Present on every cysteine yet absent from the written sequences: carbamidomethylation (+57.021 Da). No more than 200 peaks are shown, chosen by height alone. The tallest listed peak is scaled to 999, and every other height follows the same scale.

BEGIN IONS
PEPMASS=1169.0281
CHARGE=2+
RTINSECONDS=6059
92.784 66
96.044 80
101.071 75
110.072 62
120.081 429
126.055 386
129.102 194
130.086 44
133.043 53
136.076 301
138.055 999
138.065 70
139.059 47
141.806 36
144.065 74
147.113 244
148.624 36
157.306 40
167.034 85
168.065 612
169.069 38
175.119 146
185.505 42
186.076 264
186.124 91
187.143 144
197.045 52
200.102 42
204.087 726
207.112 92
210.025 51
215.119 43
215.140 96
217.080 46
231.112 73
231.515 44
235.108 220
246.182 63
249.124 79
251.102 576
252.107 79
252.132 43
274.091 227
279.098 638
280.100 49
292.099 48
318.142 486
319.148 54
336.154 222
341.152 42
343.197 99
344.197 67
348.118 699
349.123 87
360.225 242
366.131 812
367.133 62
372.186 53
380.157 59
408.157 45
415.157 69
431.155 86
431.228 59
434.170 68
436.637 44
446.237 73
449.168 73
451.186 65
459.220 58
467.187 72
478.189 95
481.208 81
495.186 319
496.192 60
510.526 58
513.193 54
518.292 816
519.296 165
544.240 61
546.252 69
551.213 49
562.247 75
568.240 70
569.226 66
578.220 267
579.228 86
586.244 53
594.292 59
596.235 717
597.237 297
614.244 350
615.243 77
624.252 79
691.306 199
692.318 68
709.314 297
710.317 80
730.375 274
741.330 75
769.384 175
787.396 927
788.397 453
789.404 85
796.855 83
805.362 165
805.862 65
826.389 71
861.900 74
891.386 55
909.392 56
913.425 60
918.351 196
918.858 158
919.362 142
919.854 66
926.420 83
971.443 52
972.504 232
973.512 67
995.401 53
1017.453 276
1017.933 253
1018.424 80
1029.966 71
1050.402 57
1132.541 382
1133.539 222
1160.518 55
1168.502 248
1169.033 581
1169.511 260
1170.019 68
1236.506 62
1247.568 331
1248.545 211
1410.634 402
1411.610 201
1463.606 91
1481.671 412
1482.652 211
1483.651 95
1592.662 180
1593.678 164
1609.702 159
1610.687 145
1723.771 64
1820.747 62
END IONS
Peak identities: y1 +K = 147.11, y2 +V = 246.18, y3 +N = 360.23, y5 +GT = 518.29, y7 +PD = 730.38, y8 +G = 787.40, y10 +GK = 972.50, y11 +C = 1132.54, y12 +D = 1247.57, y13 +Y = 1410.63, y14 +A = 1481.67, y14++ = 741.33, y15 +Q = 1609.70, y15++ = 805.36, y16++ +I = 861.90, b2 +DY = 279.10, b3 +S = 366.13, b4 +F = 513.19, b5 +T = 614.24, b8 +IQA = 926.42, y1-H2O = 129.10, y1-NH3 = 130.09, y3-NH3 = 343.20, y8-H2O = 769.38, y15-NH3++ = 796.86, b3-H2O = 348.12, b4-H2O = 495.19, b5-H2O = 596.24, b6-H2O = 709.31, b8-NH3 = 909.39, a2 = 251.10, internal GK = 186.12, internal TI-CO = 187.14, internal QA = 200.10, internal SF-CO = 207.11, internal TI = 215.14, internal FT-H2O = 231.11, internal SF = 235.11, internal FT = 249.12, internal SFT-H2O = 318.14, internal SFT = 336.15, internal GTNV = 372.19, internal QAYD = 478.19, imm(Q) = 101.07, imm(F) = 120.08, imm(C(cam)) = 133.04, imm(Y) = 136.08, a2 isotope = 252.11, b2 isotope = 280.10, internal SFT-H2O isotope = 319.15, b3-H2O isotope = 349.12, b3 isotope = 367.13, b4-H2O isotope = 496.19, y5 isotope = 519.30, b5-H2O isotope = 597.24, b5 isotope = 615.24, b6-H2O isotope = 710.32, y8 isotope = 788.40, y8 2nd isotope = 789.40, y15++ isotope = 805.86, y10 isotope = 973.51, y11 isotope = 1133.54
Interpretation: DYSFTIQAYDCGKGPDGTNVK with an M+1 precursor (prob. 0.90)
PTMs: only the fixed ones | Chemical formula: C101H150N26O36S | Explained intensity: 57% | Bonds covered: 16 of 20 | Order not fixed by the main ion series: D1-Y2, G12-K13, P15-D16, G17-T18

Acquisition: This one is from Homo sapiens. The enzyme used for digestion was trypsin. How were the ions fragmented? By HCD.